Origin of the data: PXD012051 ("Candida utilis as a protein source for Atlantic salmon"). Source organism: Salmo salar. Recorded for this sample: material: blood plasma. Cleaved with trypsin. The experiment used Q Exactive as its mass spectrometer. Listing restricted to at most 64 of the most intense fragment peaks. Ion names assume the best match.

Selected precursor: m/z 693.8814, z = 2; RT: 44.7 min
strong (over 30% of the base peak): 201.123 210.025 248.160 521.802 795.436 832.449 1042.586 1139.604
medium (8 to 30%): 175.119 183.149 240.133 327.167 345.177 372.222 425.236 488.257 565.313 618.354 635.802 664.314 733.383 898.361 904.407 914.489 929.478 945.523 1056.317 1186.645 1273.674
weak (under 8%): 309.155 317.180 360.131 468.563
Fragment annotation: b2 201.123; b3-H2O 240.133; y2 248.160; a4 317.180; b4-H2O 327.167; b4 345.177; internal PLVD 425.236; y9^2 521.802; y10^2 565.313; y5 618.354; y6 733.383; y7 832.449; y9 1042.586; b11 1139.604; y11 1186.645; y12 1273.674
Top hit: LSGSPLVDRVDTK (0.99)
Modifications: none
Calculated monoisotopic mass: 1385.7514 Da
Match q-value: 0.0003
Source protein: Alpha-2-macroglobulin (LOC106612537, A0ABM3FAY5)
Residues: 1401-1413
Taxon: Salmo salar